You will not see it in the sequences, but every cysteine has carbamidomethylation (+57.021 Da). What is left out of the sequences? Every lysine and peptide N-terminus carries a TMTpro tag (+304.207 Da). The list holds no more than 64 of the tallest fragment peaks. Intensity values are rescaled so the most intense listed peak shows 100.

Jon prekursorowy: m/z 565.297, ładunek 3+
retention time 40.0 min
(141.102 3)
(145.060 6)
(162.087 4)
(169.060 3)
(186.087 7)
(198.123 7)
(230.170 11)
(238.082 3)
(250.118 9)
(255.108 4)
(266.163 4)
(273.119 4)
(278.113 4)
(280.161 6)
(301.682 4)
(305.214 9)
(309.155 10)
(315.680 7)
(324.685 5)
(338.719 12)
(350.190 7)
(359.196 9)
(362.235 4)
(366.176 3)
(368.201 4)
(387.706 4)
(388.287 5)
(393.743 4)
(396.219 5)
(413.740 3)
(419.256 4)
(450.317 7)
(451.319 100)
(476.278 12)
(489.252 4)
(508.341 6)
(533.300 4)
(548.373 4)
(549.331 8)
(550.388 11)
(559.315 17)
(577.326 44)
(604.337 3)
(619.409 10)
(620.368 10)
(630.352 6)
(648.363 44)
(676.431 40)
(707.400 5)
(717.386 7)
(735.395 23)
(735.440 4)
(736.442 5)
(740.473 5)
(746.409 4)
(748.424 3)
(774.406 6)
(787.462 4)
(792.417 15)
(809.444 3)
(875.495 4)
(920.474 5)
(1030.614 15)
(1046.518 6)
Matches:
  GGGTASGQGS[Phospho]VK | 99%
Modified residues: phosphorylation on S10
Formula: C55[13C]14H119N16[15N]4O26P
Calculated monoisotopic mass: 1692.8693 Da
Share of listed intensity explained: 71%
Backbone bonds with an ion: 11 of 11
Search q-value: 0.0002
Organism: Mus musculus
Fragment annotation: 451.319 -> y1, 550.388 -> y2, 717.386 -> y3, 359.196 -> y3^2, 774.406 -> y4, 387.706 -> y4^2, 1046.518 -> y7, 362.235 -> b1, 419.256 -> b2, 476.278 -> b3, 577.326 -> b4, 648.363 -> b5, 735.395 -> b6, 792.417 -> b7, 920.474 -> b8, 619.409 -> y3-H3PO4, 350.190 -> y3-H2O^2, 676.431 -> y4-H3PO4, 338.719 -> y4-H3PO4^2, 559.315 -> b4-H2O, 630.352 -> b5-H2O, 549.331 -> a4, 620.368 -> a5, 707.400 -> a6, 145.060 -> internal-SG, 186.087 -> internal-GQ, 255.108 -> internal-SGQ-H2O, 273.119 -> internal-SGQ, 305.214 -> cleaved tag

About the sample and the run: The specimen is from Mus musculus. Sample conditions: material: chondrocytes; extract: phosphopeptide enriched (Fe-NTA); fraction: 08. The peptides come from proteins digested with trypsin. Instrument used: Orbitrap Fusion Lumos.